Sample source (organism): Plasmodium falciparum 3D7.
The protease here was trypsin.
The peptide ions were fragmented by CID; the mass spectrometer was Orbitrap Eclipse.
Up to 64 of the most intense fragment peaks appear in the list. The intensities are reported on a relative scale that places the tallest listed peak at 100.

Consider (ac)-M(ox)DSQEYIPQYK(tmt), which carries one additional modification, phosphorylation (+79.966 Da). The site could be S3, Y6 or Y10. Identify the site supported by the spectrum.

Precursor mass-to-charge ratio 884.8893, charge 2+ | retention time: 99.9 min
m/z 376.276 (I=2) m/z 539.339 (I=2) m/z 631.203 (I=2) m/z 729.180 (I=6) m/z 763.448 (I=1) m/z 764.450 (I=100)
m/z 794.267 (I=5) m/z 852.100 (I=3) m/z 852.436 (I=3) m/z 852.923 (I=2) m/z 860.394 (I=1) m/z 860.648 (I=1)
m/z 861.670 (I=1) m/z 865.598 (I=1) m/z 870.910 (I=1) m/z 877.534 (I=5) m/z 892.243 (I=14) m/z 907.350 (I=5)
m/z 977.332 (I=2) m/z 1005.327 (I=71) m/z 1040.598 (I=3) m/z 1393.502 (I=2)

The position is S3, as in (ac)-M(ox)DS(ph)QEYIPQYK(tmt). Evidence: b5 at 729.180 and y6 at 1040.598. Fits S3. Does not fit Y6. Checked against y4 at 764.450, b6 at 892.243 and b7 at 1005.327: S3 fits, no fit for Y10.

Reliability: near certain, 99%
Fragment ions: y1 at 376.276 | y2 at 539.339 | b5-H3PO4 at 631.203 | b5 at 729.180 | y4 at 764.450 | b6-H3PO4 at 794.267 | y5 at 877.534 | b6 at 892.243 | b7-H3PO4 at 907.350 | a7 at 977.332 | b7 at 1005.327 | y6 at 1040.598 | b10 at 1393.502